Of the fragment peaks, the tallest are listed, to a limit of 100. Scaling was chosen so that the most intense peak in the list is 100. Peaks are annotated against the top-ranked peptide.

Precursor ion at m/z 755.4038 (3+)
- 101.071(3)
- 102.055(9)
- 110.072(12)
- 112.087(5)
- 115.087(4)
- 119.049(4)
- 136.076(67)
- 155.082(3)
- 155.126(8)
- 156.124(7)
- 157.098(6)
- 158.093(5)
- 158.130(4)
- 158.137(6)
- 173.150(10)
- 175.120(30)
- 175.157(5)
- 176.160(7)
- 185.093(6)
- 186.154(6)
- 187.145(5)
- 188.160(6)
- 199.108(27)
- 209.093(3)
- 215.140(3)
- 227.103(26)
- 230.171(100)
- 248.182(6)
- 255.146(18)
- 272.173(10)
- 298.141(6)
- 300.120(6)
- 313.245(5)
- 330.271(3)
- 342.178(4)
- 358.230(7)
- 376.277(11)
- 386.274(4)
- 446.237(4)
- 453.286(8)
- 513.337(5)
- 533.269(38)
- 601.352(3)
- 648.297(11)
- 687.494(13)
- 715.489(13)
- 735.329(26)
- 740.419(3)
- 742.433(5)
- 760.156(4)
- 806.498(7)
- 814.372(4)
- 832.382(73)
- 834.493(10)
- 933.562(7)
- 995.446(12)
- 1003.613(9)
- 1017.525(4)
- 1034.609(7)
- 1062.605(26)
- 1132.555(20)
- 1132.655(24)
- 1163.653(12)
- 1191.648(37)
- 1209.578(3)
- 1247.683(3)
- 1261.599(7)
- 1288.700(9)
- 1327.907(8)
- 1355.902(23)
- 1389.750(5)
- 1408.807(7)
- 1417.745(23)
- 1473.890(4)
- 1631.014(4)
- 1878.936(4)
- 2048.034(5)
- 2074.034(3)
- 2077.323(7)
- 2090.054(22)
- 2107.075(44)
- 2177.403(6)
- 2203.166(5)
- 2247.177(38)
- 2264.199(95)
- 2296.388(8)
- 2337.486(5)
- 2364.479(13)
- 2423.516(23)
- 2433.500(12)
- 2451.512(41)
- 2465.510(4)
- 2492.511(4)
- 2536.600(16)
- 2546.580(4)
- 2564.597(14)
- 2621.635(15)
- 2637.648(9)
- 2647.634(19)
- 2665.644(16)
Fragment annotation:
* 230.171 = cleaved tag
* 2264.199 = parent
* 175.120 = y1
* 1132.655 = y7
* 1132.555 = b7
* 102.055 = E immonium
* 1003.613 = y6
* 1261.599 = b8
* 112.087 = R-NH3 immonium
* 158.093 = y1-NH3
* 1017.525 = b6
* 1878.936 = y13
* 386.274 = b1
* 1247.683 = y8
* 740.419 = b4-NH3
* 101.071 = Q immonium
What it could be: {"(tmt)-RIEEMEDELQK(tmt)TER": "90%"}
Elemental formula: C89[13C]8H164N24[15N]2O33S
Precursor error: +0.5 ppm
Bond coverage: 5 of 13
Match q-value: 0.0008
Species: Homo sapiens
Residues the ladder does not order: I2-E6, L9-E13

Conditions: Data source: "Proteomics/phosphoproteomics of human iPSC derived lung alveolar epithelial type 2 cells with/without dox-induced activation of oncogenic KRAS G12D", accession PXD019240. Sample source (organism): Homo sapiens. Digestion: trypsin. These spectra were measured on Q Exactive HF-X. Fragment peaks have been charge-reduced to 1+ wherever their charge could be determined.